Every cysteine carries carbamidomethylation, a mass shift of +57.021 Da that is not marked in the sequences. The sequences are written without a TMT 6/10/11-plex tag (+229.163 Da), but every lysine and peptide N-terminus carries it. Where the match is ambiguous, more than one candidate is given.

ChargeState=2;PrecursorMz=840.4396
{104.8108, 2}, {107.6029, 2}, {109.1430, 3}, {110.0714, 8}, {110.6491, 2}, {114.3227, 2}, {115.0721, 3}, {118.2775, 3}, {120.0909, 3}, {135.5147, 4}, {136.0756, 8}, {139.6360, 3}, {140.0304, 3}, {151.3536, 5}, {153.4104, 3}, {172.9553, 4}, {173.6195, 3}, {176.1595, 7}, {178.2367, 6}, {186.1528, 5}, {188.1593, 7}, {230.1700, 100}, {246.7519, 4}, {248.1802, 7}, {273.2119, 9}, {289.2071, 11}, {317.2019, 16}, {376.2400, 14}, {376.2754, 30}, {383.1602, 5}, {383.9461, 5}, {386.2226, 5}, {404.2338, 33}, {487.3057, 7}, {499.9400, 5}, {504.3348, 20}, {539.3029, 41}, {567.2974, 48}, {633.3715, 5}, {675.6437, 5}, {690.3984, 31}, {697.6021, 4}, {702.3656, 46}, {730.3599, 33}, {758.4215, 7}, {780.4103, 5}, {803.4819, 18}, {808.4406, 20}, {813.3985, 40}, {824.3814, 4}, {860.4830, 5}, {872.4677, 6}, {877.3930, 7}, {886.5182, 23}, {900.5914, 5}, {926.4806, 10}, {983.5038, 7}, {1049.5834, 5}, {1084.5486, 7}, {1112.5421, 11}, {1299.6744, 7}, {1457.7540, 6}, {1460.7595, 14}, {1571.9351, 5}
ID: SSYYM[Oxidation]IGEQK
Chance of being right: 99%
Modified residues: oxidation on M5; Elemental formula: C69[13C]8H120N14[15N]2O23S; Precursor mass error: +0.3 ppm; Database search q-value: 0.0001; From protein: Nicotinamide N-methyltransferase (NNMT, P40261); Position in protein: 201-210; Taxon: Homo sapiens
Annotated peaks: 136.0756 [imm(Y)] | 230.1700 [tag ion] | 289.2071 [a1] | 317.2019 [b1] | 376.2400 [a2] | 376.2754 [y1] | 386.2226 [b2-18] | 404.2338 [b2] | 487.3057 [y2-17] | 504.3348 [y2] | 539.3029 [a3] | 567.2974 [b3] | 633.3715 [y3] | 690.3984 [y4] | 702.3656 [a4] | 730.3599 [b4] | 803.4819 [y5] | 808.4406 [precursor-64(2+)] | 813.3985 [b5-64] | 877.3930 [b5] | 886.5182 [y6-64] | 926.4806 [b6-64] | 983.5038 [b7-64] | 1049.5834 [y7-64] | 1112.5421 [b8-64] | 1299.6744 [y9-64]

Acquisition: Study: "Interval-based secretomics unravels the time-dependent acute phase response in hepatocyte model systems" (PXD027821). Organism: Homo sapiens. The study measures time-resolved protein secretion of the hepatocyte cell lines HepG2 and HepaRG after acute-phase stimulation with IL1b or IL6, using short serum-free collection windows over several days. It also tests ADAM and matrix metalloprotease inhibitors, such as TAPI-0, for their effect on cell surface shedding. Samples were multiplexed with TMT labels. Experimental condition: material: secretome (cell culture supernatant). Protease: trypsin. The experiment used Q Exactive as its mass spectrometer.